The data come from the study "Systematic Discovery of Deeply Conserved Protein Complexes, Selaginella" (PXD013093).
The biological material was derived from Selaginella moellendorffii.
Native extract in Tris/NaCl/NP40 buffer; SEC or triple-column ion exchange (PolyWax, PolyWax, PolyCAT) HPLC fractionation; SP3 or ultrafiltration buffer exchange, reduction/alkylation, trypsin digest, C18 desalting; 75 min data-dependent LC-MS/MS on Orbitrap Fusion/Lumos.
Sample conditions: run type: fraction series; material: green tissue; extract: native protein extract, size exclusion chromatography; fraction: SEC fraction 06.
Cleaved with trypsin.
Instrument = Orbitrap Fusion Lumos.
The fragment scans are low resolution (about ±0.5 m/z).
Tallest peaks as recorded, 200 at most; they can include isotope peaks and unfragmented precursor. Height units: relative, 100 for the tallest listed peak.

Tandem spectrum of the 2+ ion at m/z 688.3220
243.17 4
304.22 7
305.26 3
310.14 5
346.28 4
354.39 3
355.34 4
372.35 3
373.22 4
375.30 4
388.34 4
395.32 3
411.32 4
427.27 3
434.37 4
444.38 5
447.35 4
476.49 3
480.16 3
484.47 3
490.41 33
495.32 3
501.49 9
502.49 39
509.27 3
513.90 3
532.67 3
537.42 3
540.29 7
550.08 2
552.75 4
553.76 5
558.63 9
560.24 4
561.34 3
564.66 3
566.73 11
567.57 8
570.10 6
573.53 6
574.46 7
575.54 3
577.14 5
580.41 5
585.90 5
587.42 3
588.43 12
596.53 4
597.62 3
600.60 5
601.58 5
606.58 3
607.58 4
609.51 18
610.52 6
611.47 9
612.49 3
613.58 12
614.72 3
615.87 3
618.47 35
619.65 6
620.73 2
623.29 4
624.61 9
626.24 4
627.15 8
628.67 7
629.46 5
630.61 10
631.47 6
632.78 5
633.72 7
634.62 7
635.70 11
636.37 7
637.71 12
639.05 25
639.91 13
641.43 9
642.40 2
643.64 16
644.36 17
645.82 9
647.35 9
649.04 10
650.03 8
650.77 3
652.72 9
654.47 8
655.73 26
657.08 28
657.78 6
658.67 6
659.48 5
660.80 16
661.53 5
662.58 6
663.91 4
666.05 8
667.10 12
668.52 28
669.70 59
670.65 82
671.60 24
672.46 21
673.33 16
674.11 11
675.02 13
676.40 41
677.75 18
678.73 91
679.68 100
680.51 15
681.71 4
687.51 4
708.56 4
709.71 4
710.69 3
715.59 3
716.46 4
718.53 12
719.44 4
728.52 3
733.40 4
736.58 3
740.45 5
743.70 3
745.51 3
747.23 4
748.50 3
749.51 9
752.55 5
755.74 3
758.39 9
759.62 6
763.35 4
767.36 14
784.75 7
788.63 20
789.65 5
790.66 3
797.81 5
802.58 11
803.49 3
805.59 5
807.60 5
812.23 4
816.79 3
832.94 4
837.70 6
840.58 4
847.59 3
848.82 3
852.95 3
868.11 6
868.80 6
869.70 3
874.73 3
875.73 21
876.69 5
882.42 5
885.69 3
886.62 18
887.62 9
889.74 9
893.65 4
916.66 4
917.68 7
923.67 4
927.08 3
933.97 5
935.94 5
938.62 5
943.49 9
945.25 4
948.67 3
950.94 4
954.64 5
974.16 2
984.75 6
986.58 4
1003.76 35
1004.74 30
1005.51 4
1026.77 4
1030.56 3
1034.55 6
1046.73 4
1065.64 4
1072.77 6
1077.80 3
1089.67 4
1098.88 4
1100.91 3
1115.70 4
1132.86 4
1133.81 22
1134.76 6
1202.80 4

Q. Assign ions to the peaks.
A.
354.39: b3-18
372.35: b3
490.41: y4
501.49: b4
588.43: b5
618.47: y5
619.65: y5+i
679.68: parent-18(2+)
788.63: y7
789.65: y7+i
875.73: y8
876.69: y8+i
886.62: b8
887.62: b8+i
1072.77: b10
1115.70: y10-18
1133.81: y10
1134.76: y10+i

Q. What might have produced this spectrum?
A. LEEESVAQGEER (99%)

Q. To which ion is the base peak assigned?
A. m/z 679.68 represents parent-18(2+), namely the whole peptide after loss of water.

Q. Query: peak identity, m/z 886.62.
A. The annotation at m/z 886.62 is b8, which stands for the first 8 residues (LEEESVAQ), charge 1+.